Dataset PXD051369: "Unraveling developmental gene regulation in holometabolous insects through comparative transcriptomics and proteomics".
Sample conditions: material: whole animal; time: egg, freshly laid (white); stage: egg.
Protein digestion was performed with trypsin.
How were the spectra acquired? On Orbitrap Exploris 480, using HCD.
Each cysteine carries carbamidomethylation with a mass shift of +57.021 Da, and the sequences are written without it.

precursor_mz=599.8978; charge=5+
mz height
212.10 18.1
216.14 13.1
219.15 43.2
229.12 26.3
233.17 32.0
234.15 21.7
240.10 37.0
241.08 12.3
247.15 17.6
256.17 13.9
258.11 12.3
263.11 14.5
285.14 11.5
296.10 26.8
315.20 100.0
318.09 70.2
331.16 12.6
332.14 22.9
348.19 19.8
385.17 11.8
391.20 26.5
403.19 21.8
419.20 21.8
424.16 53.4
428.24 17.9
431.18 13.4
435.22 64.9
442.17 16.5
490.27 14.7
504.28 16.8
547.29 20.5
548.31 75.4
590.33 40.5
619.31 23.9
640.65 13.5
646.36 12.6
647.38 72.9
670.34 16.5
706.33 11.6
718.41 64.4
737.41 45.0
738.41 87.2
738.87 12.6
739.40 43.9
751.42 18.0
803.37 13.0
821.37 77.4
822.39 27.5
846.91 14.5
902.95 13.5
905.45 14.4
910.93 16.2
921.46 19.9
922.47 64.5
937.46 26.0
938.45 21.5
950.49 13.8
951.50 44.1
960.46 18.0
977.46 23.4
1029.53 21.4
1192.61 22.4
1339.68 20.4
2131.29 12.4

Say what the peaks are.
ion	m/z
y2-H2O+	216.14
y2+	234.15
internal VGV	256.17
b3+	318.09
y3-NH3+	331.16
y3+	348.19
internal KFD	391.20
a4+	403.19
internal FDVG	419.20
y8++	428.24
b4+	431.18
y4+	435.22
internal KFDV	490.27
internal DIKF	504.28
y5+	548.31
y17+++	640.65
y6+	647.38
y12++	670.34
b6+	706.33
y7+	718.41
y13++	738.87
b7-H2O+	803.37
b7+	821.37
y16++	910.93
b25+++	921.46
y17++	960.46
b9+	977.46
y10+	1029.53
y11+	1192.61
y12+	1339.68

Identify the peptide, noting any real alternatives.
SDDIKFDVGVVENTHFYSSHAVISNSK (very strong, 99%)

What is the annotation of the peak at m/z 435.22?
Peak m/z 435.22 -> y4+: the last 4 residues (SNSK), charge 1+.

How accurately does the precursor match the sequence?
Using the theoretical m/z of 599.8945, one obtains an error of +5.6 ppm.

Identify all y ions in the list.
y2, y3, y4, y5, y6, y7, y8, y10, y11, y12, y13, y16 and y17.

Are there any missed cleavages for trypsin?
The number of missed sites is 1: after K5.